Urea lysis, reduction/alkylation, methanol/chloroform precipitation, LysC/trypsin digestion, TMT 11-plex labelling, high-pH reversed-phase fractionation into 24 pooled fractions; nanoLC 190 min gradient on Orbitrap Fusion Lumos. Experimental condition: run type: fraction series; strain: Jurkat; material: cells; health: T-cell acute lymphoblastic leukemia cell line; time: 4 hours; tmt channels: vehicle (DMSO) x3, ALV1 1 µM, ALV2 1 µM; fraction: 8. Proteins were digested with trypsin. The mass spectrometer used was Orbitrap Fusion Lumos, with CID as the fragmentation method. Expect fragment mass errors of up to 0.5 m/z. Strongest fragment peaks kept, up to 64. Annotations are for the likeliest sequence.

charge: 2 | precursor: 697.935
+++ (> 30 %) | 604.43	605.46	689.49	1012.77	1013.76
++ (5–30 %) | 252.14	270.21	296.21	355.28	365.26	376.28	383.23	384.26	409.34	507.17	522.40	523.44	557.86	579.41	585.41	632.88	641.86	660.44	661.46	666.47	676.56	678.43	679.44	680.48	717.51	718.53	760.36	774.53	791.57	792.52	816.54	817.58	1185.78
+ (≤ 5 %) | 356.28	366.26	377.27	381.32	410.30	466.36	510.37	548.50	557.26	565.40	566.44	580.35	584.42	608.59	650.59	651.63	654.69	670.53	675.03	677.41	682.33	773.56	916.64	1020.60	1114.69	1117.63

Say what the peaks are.
376.28	y1
604.43	y3
717.51	y4
816.54	y5
1012.77	y7
641.86	y10 2+
383.23	b4
579.41	b6
678.43	b7
791.57	b8
365.26	b4-H2O
660.44	b7-H2O
773.56	b8-H2O
355.28	a4
507.17	y7 2+ or y2
377.27	y1 13C

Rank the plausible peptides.
1. IPATPVVIPMK(+229.16) (prob. 0.99)